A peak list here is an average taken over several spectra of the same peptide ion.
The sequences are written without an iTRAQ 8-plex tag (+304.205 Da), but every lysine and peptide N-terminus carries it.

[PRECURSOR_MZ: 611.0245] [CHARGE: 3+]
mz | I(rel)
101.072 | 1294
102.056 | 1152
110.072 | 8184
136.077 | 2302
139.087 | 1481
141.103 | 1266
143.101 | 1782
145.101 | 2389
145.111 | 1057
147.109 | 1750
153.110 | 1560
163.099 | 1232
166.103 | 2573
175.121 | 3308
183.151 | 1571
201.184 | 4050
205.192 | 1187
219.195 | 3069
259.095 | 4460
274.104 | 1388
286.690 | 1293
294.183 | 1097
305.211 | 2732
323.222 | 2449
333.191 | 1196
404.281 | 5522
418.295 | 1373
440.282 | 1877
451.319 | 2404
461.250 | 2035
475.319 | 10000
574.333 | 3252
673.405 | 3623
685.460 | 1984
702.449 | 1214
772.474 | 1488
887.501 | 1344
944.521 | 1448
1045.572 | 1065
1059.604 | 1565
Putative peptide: VAPITTGDVVLQSAR
How sure: 99%
Lower-ranked matches: n/a
Mods: only the fixed ones
Molecular formula: C73[13C]7H139N22[15N]O25
Calculated mass: 1830.0518 Da
Intensity explained: 45%
Bonds covered: 12 of 14
Source protein: Lipoprotein-releasing system transmembrane protein LolC (lolC, P0ADC3)
Species: Escherichia coli
Fragment assignments:
b(2) 475.319
b(1) 404.281
y(6) 673.405
y(1) 175.121
y(5) 574.333
tag ion 305.211
y(4) 461.250
b(4) 685.460
b(8) 1059.604
y(7) 772.474
y(9) 944.521
internal TGD 274.104
y(8) 887.501
imm. Q 101.072
y(3) 333.191
y(10) 1045.572

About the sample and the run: The material is from Escherichia coli. Frag. method: HCD.